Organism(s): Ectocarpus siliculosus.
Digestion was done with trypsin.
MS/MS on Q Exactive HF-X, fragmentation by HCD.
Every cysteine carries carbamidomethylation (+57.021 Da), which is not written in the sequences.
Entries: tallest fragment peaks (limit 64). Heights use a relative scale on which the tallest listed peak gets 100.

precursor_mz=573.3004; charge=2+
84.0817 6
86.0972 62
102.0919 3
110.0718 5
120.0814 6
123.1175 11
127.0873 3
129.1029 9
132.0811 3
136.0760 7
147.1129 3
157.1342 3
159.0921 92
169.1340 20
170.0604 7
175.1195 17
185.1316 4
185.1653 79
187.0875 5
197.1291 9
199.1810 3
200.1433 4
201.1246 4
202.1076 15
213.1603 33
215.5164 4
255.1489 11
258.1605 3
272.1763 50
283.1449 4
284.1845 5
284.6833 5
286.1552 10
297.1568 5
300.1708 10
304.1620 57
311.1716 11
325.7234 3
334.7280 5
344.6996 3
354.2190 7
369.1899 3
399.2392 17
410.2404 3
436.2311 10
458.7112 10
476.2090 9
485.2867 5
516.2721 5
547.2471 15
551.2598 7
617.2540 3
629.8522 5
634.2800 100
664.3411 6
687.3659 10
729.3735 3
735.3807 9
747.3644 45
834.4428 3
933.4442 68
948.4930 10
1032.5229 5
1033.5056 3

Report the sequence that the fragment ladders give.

For the precursor at m/z 573.3004 in charge state 2+, the neutral mass is 1144.586 Da.

y series from the C-terminal end, starting value H2O + H+ (19.018):
y1 175.1195: +156.1017 = R
y2 304.1620: +129.0425 = E
y4 476.2090: +172.0470 = possibly D + G
y5 547.2471: +71.0381 = A
y6 634.2800: +87.0329 = S
y7 747.3644: +113.0844 = L/I
y8 933.4442: +186.0798 = W
From the last y ion to the intact peptide (MH+): 212.15 = possibly L/I + V

From the N-terminus, the b series, with one proton (1.007) as its origin:
b2 213.1603: +212.1530 = possibly L/I + V
b3 399.2392: +186.0789 = W

Together the steps give (212.1530 Da)WLSA(172.0470 Da)ER, with each open stretch written as its mass. Each L may be isoleucine.

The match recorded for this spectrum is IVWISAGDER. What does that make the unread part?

212.1530 Da is IV, whose residues add up to 212.152.
172.0470 Da is GD, whose residues add up to 172.048.
The peptide's calculated mass is 1144.588 Da.

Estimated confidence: 99%
Annotated peaks:
86.0972 → imm(L/I)
159.0921 → imm(W)
175.1195 → y1
185.1653 → a2
201.1246 → int(IS)
213.1603 → b2
272.1763 → int(WI-CO)
286.1552 → y2-H2O
300.1708 → int(WI)
304.1620 → y2
399.2392 → b3
458.7112 → y8-NH3(2+)
476.2090 → y4
547.2471 → y5
617.2540 → y6-NH3
634.2800 → y6
747.3644 → y7
933.4442 → y8